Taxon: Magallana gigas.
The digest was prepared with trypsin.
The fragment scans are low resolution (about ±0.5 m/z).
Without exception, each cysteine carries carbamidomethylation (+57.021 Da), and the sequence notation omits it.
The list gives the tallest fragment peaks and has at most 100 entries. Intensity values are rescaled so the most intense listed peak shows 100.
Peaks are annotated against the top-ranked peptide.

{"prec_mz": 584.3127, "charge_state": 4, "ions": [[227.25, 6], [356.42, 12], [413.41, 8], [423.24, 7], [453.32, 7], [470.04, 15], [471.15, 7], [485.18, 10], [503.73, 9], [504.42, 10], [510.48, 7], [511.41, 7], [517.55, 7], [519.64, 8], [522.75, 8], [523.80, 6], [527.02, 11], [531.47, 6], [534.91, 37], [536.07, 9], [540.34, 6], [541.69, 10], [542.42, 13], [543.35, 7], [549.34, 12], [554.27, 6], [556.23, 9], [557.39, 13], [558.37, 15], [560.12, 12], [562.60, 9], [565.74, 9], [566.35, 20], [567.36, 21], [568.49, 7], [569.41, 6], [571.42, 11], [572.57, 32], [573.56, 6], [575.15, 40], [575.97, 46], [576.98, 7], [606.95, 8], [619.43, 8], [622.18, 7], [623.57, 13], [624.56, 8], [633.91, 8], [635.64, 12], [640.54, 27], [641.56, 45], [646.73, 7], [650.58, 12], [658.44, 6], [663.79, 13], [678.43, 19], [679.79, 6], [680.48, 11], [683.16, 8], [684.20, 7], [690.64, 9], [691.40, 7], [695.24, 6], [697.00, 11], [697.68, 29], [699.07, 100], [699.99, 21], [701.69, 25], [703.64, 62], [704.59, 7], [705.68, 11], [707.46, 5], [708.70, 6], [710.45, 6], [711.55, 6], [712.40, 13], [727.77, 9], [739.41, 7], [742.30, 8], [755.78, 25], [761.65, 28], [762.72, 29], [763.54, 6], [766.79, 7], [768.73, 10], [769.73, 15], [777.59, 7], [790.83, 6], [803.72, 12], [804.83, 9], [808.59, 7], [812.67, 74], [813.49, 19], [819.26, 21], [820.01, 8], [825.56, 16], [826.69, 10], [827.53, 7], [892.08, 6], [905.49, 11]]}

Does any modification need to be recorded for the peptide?
No.

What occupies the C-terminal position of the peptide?
K, lysine.

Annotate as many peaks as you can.
y6	572.57
y7	701.69
y10^2	534.91
y12^2	641.56
y13^2	699.07
y14^2	755.78
y15^2	812.67
y20^3	703.64
b2	227.25
b6	640.54
b7	711.55
b8	825.56
y6+i	573.56
b8+i	826.69

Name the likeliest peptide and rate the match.
#1 LIAVNEANLDNVTHEEAVAALK, probability 0.99

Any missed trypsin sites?
Missed cleavages: none.

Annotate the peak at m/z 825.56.
Peak at m/z 825.56, assigned b8: the first 8 residues (LIAVNEAN), charge 1+.